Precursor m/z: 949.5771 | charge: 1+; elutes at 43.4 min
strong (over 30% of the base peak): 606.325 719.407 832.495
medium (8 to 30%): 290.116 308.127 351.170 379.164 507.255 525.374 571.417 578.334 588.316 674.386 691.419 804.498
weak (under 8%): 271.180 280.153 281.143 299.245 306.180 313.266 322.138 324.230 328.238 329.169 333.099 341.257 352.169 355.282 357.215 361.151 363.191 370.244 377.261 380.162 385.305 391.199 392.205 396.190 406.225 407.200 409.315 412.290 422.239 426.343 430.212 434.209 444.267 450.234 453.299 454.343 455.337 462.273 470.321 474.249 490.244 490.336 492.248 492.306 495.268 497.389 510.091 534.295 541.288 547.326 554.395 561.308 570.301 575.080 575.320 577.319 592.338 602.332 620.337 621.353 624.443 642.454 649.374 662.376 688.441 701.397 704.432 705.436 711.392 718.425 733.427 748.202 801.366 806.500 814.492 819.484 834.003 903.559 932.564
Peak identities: y(5) at 571.42; y(6) +A at 642.45; b(3) +GSY at 308.13; b(4) +A at 379.16; b(5) +K at 507.26; b(6) +V at 606.33; b(7) +L at 719.41; b(8) +L at 832.50; y(5)-NH3 at 554.40; b(4)-H2O at 361.15; b(6)-H2O at 588.32; b(7)-H2O at 701.40; b(8)-H2O at 814.49; a(4) at 351.17; a(6) at 578.33; a(7) at 691.42; a(8) at 804.50; int. SYA at 322.14; int. KVL at 341.26; int. AKVL at 412.29; int. SYAK at 450.23; int. KVLL at 454.34; int. YAKV at 462.27; a(4) iso1 at 352.17; b(4) iso1 at 380.16
Sequence: GSYAKVLLV, 0.99
Elemental formula: C45H76N10O12; Calculated monoisotopic mass: 948.5644 Da; Error: +5.7 ppm; Share of listed intensity explained: 68%; Residues whose order the peaks leave open: G1-Y3

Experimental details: Organism: Homo sapiens. Sample conditions: material: pancreatic islets; clinical group: non-diabetic donor; treatment: none (untreated); extract: HLA class I-bound peptides (W6/32 immunoprecipitation). No protease was used to prepare these peptides. Instrument of acquisition: timsTOF SCP.